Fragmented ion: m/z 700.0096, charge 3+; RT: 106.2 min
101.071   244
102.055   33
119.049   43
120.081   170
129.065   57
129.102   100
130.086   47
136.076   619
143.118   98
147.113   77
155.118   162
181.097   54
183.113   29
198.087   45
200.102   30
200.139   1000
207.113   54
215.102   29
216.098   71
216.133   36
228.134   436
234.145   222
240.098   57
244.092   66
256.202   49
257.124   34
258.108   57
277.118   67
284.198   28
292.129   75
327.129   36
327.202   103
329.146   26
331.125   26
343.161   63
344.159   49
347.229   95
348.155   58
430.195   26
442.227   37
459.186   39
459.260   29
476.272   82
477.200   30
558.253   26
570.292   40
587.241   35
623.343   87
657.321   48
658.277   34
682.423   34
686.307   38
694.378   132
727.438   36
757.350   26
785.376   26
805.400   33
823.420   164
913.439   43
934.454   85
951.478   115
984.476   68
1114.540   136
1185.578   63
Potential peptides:
#1 (+57.02)-GIVDQSQQAYQEAFEISK (70%)
Matched peaks:
y1 147.11
y2 234.15
y3 347.23
y4 476.27
y5 623.34
y6 694.38
y7 823.42
y8 951.48
y9 1114.54
y10 1185.58
b2 228.13
b3 327.20
b4 442.23
b5 570.29
b6 657.32
b7 785.38
b8 913.44
b9 984.48
y1-H2O 129.10
y1-NH3 130.09
y2-H2O 216.13
y8-NH3 934.45
a2 200.14
internal QS-H2O 198.09
internal QA 200.10
internal VD 215.10
internal QS 216.10
internal QE-H2O 240.10
internal DQ 244.09
internal QQ 257.12
internal QE 258.11
internal FE 277.12
internal YQ 292.13
internal QEA 329.15
internal DQS 331.13
internal VDQ 343.16
internal QSQ 344.16
internal EAF 348.16
internal VDQS 430.20
internal DQSQ 459.19
internal EAFE 477.20
imm Q 101.07
imm E 102.06
imm F 120.08
imm Y 136.08

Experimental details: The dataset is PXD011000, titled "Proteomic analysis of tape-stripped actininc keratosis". The origin of the sample is Homo sapiens. Peptides were generated by digestion with trypsin. Mass spectrometer: Q Exactive. Fragmentation method: HCD.